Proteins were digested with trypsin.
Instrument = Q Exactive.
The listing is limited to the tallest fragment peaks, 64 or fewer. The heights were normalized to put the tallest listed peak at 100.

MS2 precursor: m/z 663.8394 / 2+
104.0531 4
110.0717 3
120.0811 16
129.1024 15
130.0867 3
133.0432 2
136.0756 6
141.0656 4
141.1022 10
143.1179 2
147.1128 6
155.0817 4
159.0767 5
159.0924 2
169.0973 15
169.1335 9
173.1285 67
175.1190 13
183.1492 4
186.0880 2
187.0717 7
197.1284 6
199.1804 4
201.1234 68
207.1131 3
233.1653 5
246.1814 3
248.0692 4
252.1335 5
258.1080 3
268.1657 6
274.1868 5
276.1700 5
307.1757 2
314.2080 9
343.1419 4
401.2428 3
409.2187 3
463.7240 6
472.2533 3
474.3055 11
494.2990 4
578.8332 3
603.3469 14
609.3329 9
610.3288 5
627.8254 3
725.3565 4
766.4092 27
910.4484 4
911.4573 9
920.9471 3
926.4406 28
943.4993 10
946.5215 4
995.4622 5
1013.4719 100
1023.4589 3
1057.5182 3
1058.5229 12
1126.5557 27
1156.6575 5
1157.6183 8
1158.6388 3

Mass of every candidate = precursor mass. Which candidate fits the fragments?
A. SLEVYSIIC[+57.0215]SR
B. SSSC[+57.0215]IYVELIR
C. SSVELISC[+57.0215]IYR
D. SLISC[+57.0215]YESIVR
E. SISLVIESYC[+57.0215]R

SLISC[+57.0215]YESIVR, choice D.

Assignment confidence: 0.99
Annotation:
mz,ion
133.04,C(cam) immonium
136.08,Y immonium
173.13,a2
175.12,y1
201.12,b2
248.07,int(SC[+57.0215])
274.19,y2
314.21,b3
401.24,b4
463.72,y7++
474.31,y4
603.35,y5
766.41,y6
926.44,y7
995.46,y8-H2O
1013.47,y8
1126.56,y9